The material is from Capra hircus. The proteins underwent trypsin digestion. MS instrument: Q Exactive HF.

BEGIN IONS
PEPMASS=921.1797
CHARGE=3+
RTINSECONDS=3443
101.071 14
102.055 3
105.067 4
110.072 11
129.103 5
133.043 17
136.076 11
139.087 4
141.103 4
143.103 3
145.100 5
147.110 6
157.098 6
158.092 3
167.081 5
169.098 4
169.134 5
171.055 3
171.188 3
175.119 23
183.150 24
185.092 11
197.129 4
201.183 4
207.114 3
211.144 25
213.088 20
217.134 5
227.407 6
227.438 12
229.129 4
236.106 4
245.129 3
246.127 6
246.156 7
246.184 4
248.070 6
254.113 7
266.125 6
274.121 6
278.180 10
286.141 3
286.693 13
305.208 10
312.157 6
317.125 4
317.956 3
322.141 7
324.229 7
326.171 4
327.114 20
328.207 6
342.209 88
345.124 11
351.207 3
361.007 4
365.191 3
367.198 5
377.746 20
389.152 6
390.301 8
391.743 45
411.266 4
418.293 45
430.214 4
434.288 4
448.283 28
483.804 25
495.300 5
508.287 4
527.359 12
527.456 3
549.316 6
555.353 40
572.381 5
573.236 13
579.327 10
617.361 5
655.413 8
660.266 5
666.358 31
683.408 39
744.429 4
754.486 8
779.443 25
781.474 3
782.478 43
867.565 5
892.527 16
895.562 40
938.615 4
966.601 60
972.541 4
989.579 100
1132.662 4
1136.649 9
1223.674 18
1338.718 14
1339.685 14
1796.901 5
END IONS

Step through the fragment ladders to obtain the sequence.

The precursor's neutral mass is 2760.517 Da, given m/z 921.1797 and charge 3+.

y ladder from the C-terminus, baseline water + proton = 19.018:
y1 175.119: +156.101 = R
y2 246.156: +71.037 = A
y4 508.287: +262.131 = possibly V + Y (order not shown)
y5 579.327: +71.040 = A
y6 666.358: +87.031 = S
y7 779.443: +113.085 = L/I
y8 892.527: +113.084 = L/I
y9 989.579: +97.052 = P
y10 1136.649: +147.070 = F
y11 1223.674: +87.025 = S
y12 1338.718: +115.044 = D
Gap between the last y ion and the whole peptide (MH+): 1422.81 = a gap (residues unknown)

Reading from the N-terminal end, the b series starts at a proton (1.007):
b1 418.293: +417.286 = L/I with the terminal +304.21
b2 555.353: +137.060 = H
b3 683.408: +128.055 = Q
b4 782.478: +99.070 = V
b5 895.562: +113.084 = L/I
b6 966.601: +71.039 = A

Given the precursor mass, the b ion at 966.601 and the y ion at 1338.718 break bonds that are 457.21 apart: a gap (residues unknown)

Reading, N- to C-terminus: [iTRAQ8plex]-LHQVLA<gap 457.21>DSFPLLSA<gap 262.131>AR (unresolved stretches are given as masses). Each L may be isoleucine.

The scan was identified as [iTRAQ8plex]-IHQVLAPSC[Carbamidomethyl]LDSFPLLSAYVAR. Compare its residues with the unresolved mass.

PSC[Carbamidomethyl]L weighs 457.200, for the gap of 457.21.
YV weighs 262.132, for the gap of 262.131.
Whole peptide: calculated 2760.494 Da, measured 2760.517.

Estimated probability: 0.90
Matched peaks: {"101.07": "immonium Q", "110.07": "immonium H", "133.04": "immonium C(cam)", "136.08": "immonium Y", "141.10": "internal-AP-CO", "157.10": "internal-PS-CO", "158.09": "y1-NH3", "167.08": "internal-PS-H2O", "169.10": "internal-AP", "175.12": "y1", "183.15": "internal-PL-CO", "185.09": "internal-PS", "211.14": "internal-PL", "217.13": "internal-FP-CO", "229.13": "y2-NH3", "245.13": "internal-FP", "246.13": "internal-C[Carbamidomethyl]L-CO", "246.16": "y2", "248.07": "internal-SC[Carbamidomethyl]", "266.13": "internal-HQ", "274.12": "internal-C[Carbamidomethyl]L", "278.18": "b2^2", "322.14": "internal-SAY", "324.23": "internal-PLL", "327.11": "internal-PSC[Carbamidomethyl]-H2O", "342.21": "b3^2", "345.12": "internal-PSC[Carbamidomethyl]", "365.19": "internal-HQV", "390.30": "a1", "391.74": "b4^2", "418.29": "b1", "448.28": "b5^2", "483.80": "b6^2", "495.30": "y9^2", "508.29": "y4", "527.36": "a2", "555.35": "b2", "573.24": "internal-PSC[Carbamidomethyl]LD", "579.33": "y5", "655.41": "a3", "660.27": "internal-PSC[Carbamidomethyl]LDS", "666.36": "y6", "683.41": "b3", "754.49": "a4", "779.44": "y7", "782.48": "b4", "867.57": "a5", "892.53": "y8", "895.56": "b5", "966.60": "b6", "972.54": "y9-NH3", "989.58": "y9", "1132.66": "b8-H2O", "1136.65": "y10", "1223.67": "y11", "1338.72": "y12"}